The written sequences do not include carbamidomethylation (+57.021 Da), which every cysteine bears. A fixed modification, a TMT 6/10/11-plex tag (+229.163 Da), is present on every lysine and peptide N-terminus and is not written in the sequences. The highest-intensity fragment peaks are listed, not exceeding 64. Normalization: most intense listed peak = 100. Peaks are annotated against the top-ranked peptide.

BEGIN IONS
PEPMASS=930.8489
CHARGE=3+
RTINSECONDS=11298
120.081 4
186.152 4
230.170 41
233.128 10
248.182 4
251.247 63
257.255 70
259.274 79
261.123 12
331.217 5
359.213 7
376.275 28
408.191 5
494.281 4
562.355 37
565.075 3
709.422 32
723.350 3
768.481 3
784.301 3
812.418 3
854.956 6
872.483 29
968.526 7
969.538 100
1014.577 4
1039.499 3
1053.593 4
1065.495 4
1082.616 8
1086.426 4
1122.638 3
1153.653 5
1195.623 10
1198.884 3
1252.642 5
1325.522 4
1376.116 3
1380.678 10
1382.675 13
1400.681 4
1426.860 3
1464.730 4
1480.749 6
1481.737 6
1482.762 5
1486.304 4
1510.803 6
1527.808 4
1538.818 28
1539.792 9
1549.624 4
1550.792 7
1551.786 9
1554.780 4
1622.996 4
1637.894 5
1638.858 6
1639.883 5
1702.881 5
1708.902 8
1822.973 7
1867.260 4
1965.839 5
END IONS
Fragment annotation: y(1) = 376.275, y(2) = 562.355, y(3) = 709.422, y(4) = 872.483, y(5) = 969.538, y(6) = 1082.616, y(7) = 1153.653, b(1) = 359.213, b(4) = 723.350, b(6) = 1195.623, b(9) = 1538.818, b(10) = 1637.894, b(11) = 1708.902, b(11)++ = 854.956, a(1) = 331.217, a(2) = 494.281, a(9) = 1510.803, internal-PYF = 408.191, immonium F = 120.081, intact tag = 230.170
Peptide candidates: {"EYSNKDTLEVALPYFWK": "99%"}
PTMs: only the fixed ones; Precursor mass error: +0.0 ppm; Bonds covered: 11 of 16

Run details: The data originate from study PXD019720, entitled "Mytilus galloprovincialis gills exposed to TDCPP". Biological source: Mytilus galloprovincialis. Sample details: run type: fraction series; material: gills; mixed conditions: control, solvent control (acetone) and TDCPP 10 µg/L at 7 and 28 days; extract: high pH reversed-phase peptide fraction; fraction: fraction 7. Protease: trypsin. Acquisition instrument: LTQ Orbitrap Elite.